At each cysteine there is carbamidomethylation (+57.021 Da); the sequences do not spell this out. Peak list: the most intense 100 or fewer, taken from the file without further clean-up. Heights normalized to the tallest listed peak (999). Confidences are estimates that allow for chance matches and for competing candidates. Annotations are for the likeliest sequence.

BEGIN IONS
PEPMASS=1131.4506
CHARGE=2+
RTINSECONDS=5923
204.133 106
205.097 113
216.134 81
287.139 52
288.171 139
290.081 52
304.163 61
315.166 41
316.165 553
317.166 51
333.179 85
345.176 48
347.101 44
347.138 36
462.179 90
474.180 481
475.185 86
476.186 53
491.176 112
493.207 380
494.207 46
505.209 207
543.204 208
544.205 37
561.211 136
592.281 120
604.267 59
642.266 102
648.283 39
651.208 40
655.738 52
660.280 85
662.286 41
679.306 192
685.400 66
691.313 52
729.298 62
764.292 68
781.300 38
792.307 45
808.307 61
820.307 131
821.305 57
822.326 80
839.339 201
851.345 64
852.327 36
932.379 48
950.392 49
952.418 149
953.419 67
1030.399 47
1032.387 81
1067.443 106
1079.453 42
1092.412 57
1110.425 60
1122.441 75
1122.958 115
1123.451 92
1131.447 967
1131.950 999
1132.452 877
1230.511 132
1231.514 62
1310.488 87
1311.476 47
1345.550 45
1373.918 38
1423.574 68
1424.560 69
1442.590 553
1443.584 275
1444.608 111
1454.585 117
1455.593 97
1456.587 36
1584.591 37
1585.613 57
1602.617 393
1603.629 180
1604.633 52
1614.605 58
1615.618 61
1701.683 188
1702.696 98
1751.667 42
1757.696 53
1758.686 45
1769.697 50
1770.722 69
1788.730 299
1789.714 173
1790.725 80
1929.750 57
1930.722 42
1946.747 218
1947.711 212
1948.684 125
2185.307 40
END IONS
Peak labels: none made
What it could be: not identified

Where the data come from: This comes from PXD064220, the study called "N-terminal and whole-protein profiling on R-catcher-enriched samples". The biological source of the sample is Homo sapiens. Sample conditions: material: cell line lysate, R-catcher-enriched proteins; treatment: R-catcher pull-down (N-terminal arginylation binder); extract: whole-protein tryptic digest, high-pH RPLC fractionated; fraction: high-pH fraction 08. Digestion was done with trypsin. Fragment spectra were generated by HCD and measured on Q Exactive.